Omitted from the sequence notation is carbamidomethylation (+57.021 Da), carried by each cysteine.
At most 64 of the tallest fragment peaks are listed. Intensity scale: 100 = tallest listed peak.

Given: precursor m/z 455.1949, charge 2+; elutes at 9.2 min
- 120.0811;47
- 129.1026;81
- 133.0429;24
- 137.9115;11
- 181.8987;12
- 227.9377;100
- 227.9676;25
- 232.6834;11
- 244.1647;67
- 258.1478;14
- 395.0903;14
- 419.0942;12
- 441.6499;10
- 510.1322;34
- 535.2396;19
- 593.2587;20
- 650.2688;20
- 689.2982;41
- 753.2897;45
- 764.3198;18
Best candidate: GVCSM[+15.9949]DPK, probability 90%
Modified residues: oxidation on M5
Chemical formula: C35H60N10O14S2
Precursor error: +2.3 ppm
Explained intensity: 43%
Cleavages seen: 3 of 7
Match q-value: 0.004
Protein match: Serine hydroxymethyltransferase (Shmt1, G5BMY1)
Species: Heterocephalus glaber
Measured neutral mass: 908.375 Da
What each peak is: a2 (129.1026), imm. C(cam) (133.0429), y2 (244.1647), int CSM[+15.9949]D (510.1322), y5 (593.2587), y6 (753.2897)

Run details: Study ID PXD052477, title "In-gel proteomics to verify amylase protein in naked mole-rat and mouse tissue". The study's record names Mus musculus and Heterocephalus glaber. Conditions of this sample: extract: in-gel tryptic digest. Digestion protease: trypsin. Fragment spectra were generated by HCD and measured on Orbitrap Exploris 480.